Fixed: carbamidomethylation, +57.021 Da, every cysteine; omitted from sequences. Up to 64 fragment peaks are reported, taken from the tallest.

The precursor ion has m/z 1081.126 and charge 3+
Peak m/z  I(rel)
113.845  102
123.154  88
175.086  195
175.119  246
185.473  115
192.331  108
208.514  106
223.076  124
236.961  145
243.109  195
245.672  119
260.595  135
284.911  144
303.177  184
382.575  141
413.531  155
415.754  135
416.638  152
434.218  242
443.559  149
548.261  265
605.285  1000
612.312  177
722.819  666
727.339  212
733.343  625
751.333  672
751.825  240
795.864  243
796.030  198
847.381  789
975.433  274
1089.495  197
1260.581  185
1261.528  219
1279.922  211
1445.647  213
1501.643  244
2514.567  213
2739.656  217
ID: SSWGMM(ox)GMLASQQNQSGPSGNNQNQGNMQR, very low; else SSWGM(ox)MGMLASQQNQSGPSGNNQNQGNMQR, very low; else SSWGMMGM(ox)LASQQNQSGPSGNNQNQGNMQR, very low
The fragments leave the site open.
From protein: TAR DNA-binding protein 43 (TARDBP, Q13148) | Measured neutral mass: 3240.356 Da
Interpreted peaks, assuming the first: 175.119 -> y1 | 303.177 -> y2 | 434.218 -> y3 | 548.261 -> y4 | 605.285 -> y5 | 733.343 -> y6 | 847.381 -> y7 | 975.433 -> y8 | 1089.495 -> y9 | 722.819 -> y13^2+ | 1501.643 -> y14 | 751.333 -> y14^2+ | 243.109 -> int. QN

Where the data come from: The sample is from Homo sapiens. Fragmentation technique: HCD.